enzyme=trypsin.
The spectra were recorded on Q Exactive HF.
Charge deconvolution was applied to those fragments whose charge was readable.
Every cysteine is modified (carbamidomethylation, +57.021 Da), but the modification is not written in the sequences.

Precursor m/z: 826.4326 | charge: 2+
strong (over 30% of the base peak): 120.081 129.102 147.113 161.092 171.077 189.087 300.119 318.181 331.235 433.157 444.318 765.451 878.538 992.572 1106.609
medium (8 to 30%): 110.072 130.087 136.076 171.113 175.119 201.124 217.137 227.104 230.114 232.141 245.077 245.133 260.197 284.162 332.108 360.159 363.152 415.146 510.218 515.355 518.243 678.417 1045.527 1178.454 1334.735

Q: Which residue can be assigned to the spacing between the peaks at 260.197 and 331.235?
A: A difference of 71.038 is observed; it matches alanine (A), residue mass 71.037.

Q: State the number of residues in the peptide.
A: Number of residues: 15.

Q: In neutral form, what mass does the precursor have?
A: Subtract 1.00728 from the m/z and multiply the result by 2: 1650.851 Da.

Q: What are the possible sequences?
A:
- TSEDINNLSYALALK - 99%

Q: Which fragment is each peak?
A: y1-H2O = 129.102, y1-NH3 = 130.087, imm. Y = 136.076, y1 = 147.113, a2 = 161.092, b2-H2O = 171.077, b2 = 189.087, internal-LS = 201.124, internal-ED = 245.077, y2 = 260.197, b3-H2O = 300.119, y3 = 331.235, internal-SED = 332.108, b4-H2O = 415.146, b4 = 433.157, y4 = 444.318, y5 = 515.355, y6 = 678.417, y7 = 765.451, y8 = 878.538, y9 = 992.572, y12 = 1334.735

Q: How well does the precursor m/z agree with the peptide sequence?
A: The m/z calculates to 826.4305, so the error is +2.5 ppm.

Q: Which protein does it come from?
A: Adenylosuccinate lyase (LOC100825138, I1H648), residues 189 to 203.

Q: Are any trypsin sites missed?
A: Count: 0.

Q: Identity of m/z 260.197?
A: Ion y2 is the peak at m/z 260.197: the last 2 residues (LK), charge 1+.